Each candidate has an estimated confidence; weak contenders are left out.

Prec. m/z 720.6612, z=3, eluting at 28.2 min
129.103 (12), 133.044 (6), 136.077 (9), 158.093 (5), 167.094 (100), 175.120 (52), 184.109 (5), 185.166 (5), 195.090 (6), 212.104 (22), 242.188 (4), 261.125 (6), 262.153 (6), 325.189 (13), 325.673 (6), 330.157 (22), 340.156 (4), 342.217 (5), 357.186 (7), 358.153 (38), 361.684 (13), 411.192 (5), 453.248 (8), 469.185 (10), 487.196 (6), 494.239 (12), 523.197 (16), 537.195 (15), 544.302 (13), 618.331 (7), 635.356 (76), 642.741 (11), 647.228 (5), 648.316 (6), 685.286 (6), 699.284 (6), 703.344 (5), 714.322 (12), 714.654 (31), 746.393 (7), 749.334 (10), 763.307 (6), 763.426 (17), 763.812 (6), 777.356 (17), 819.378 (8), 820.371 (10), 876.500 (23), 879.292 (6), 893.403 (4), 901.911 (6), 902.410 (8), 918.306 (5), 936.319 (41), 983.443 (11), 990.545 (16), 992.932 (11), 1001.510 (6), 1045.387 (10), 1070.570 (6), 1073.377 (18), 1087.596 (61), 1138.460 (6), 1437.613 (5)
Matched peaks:
imm C(cam) 133.044
imm Y 136.077
y(1)-NH3 158.093
a(1) 167.094
y(1) 175.120
internal PN-CO 184.109
internal PN 212.104
internal PY 261.125
y(2) 262.153
internal PNL 325.189
a(2) 330.157
b(2) 358.153
internal PNLQ 453.248
b(3)-H2O 469.185
b(3) 487.196
b(8)^2+ 537.195
y(9)^2+ 544.302
y(5)-NH3 618.331
y(5) 635.356
b(10)^2+ 642.741
b(4) 647.228
b(11)^2+ 699.284
precursor-H2O^3+ 714.654
y(6)-NH3 746.393
b(12)^2+ 763.307
b(12)^2+ isotope 763.812
y(7) 876.500
y(15)-NH3^2+ 893.403
y(15)^2+ 901.911
y(15)^2+ isotope 902.410
b(7)-H2O 918.306
b(7) 936.319
y(16)^2+ 983.443
y(8) 990.545
a(8) 1045.387
y(9)-NH3 1070.570
b(8) 1073.377
y(9) 1087.596
Match: H(+57.02)YEC(+57.02)SSDHPNLQPYLSR
ID confidence: 50%
Other candidates: (+57.02)-HYEC(+57.02)SSDHPNLQPYLSR (confidence 40%)
The fragments leave the site open.
Source protein: Gamma-crystallin D (CRYGD, P07320); Measured neutral mass: 2158.962 Da

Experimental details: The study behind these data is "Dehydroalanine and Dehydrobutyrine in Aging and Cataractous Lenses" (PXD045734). The biological material was derived from Homo sapiens. The protein sample was treated with trypsin for digestion. Fragment spectra were generated by HCD and measured on Q Exactive.